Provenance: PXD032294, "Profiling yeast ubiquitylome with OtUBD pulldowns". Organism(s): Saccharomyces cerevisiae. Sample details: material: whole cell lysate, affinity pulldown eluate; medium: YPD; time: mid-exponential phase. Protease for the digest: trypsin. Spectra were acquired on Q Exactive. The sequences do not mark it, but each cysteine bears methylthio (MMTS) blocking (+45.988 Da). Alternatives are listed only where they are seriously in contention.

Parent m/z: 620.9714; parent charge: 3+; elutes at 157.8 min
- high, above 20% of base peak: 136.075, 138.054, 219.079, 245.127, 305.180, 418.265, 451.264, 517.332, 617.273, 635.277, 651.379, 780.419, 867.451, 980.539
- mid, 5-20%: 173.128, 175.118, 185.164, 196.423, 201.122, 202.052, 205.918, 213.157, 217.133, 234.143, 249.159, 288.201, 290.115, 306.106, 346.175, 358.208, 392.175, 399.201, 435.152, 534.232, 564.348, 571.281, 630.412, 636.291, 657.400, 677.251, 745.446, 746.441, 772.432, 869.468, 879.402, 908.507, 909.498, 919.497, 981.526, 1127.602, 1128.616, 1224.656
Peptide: DW[+3.9949]ENQLYYDIVIASK
Estimated confidence: very likely, 90%
Modifications: oxidation to kynurenine on W2
Calculated mass: 1859.8941 Da
Matched intensity: 28%
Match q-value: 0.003
From protein: Arrestin-related trafficking adapter 3 (ALY2, P47029)
Location: 359-373
Measured neutral mass: 1859.892 Da
Assignments: 136.075 imm. Y; 201.122 y4-NH3++; 234.143 y2; 305.180 y3; 306.106 b2; 418.265 y4; 435.152 b3; 517.332 y5; 630.412 y6; 677.251 b5; 745.446 y7; 908.507 y8